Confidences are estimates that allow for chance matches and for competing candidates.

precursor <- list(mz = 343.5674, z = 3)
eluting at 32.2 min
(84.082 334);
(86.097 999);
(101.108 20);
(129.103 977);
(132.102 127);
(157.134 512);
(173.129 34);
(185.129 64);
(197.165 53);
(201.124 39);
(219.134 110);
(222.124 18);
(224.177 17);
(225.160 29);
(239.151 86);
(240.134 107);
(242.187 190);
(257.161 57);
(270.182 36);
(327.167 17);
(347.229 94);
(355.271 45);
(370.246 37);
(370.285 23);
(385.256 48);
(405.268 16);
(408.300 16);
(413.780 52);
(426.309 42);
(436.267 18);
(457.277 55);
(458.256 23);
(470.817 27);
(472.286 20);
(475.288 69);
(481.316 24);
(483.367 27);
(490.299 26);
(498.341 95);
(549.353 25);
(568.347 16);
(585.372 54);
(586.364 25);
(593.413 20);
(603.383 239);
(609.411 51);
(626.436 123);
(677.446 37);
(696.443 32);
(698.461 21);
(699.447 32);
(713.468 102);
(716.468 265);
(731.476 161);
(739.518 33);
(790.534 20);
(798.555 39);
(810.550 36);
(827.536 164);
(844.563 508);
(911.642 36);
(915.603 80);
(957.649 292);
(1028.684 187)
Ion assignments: y3 = 347.229, y4 = 475.288, y5 = 603.383, y6 = 716.468, y7 = 844.563, y8 = 957.649, b2 = 185.129, b4 = 426.309, y1-H2O = 129.103, y2-H2O = 242.187, y4-H2O = 457.277, y5-H2O = 585.372, y6-H2O = 698.461, y6-NH3 = 699.447, y7-NH3 = 827.536, y7-H2O 2+ = 413.780, y8-NH3 2+ = 470.817, b4-H2O = 408.300, a2 = 157.134, parent = 1028.684, int SL-CO = 173.129, int SL = 201.124, int KQ = 257.161, int LKL = 355.271, int LKQ = 370.246, int KLK = 370.285, int LKLK = 483.367, int KLKQ = 498.341, Imm-K-NH3 = 84.082, Imm-L/I = 86.097, Imm-K = 101.108
Plausible peptides: {"ALKLKQSLK": "probable", "IAKLKSLQK": "unlikely"}
Error: +4.9 ppm
Explained intensity: 78%
Source protein: Chromatin target of PRMT1 protein (CHTOP, Q9Y3Y2)
Protein's organism: Homo sapiens
Precursor neutral mass: 1027.680 Da
Order not shown by the fragments: S7-K9

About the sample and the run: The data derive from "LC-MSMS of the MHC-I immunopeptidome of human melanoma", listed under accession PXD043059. Species sampled: Homo sapiens. Sample details: extract: MHC class I immunoprecipitated peptides. No protease digestion was performed before the peptides were measured. Analysis was carried out on orbitrap.